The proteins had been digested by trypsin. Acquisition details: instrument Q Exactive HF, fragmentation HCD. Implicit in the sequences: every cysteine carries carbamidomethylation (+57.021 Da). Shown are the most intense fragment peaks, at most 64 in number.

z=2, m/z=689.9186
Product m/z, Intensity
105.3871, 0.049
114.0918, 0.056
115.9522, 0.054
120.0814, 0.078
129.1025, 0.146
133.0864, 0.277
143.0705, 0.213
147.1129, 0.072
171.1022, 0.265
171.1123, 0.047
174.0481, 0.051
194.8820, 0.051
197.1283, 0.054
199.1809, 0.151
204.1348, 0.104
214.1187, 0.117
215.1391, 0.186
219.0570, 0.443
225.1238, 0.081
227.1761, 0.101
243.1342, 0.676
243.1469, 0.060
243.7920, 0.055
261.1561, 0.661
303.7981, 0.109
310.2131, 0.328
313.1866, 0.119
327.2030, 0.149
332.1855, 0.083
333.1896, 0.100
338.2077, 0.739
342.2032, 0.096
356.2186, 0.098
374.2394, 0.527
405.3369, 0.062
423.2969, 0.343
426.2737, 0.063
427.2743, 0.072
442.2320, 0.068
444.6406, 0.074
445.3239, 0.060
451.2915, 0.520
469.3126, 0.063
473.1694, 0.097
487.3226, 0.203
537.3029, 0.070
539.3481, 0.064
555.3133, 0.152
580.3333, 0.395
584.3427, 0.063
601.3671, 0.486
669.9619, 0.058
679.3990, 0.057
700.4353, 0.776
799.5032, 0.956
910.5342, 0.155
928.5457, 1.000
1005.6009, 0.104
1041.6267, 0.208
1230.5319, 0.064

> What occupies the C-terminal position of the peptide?
K, that is, lysine.

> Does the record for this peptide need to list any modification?
Yes, this peptide carries cyclisation to pyroglutamate on the N-terminus.

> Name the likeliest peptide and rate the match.
[-17.0265]-QLIIEVVNLLGGK
Confidence: 0.99
Lower-ranked matches: -

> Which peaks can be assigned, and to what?
928.5457 → y9
799.5032 → y8
700.4353 → y7
338.2077 → b3
243.1342 → IE internal
261.1561 → y3
374.2394 → y4
451.2915 → b4
601.3671 → y6
580.3333 → b5
423.2969 → a4
310.2131 → a3
1041.6267 → y10
487.3226 → y5
215.1391 → IE-CO internal
910.5342 → y9-H2O
199.1809 → LI-CO internal
327.2030 → VNL internal
129.1025 → y1-H2O
313.1866 → VVN internal
214.1187 → VN internal
204.1348 → y2
1005.6009 → b9
227.1761 → LI internal
356.2186 → IIE internal
342.2032 → IEV internal
225.1238 → b2
147.1129 → y1
442.2320 → EVVN internal
426.2737 → VVNL internal
584.3427 → y6-NH3
243.1469 → y3-H2O
679.3990 → b6
197.1283 → a2
171.1123 → LG internal

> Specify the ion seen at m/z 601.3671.
The ion y6 gives the peak at m/z 601.3671; it corresponds to the last 6 residues (NLLGGK), charge 1+.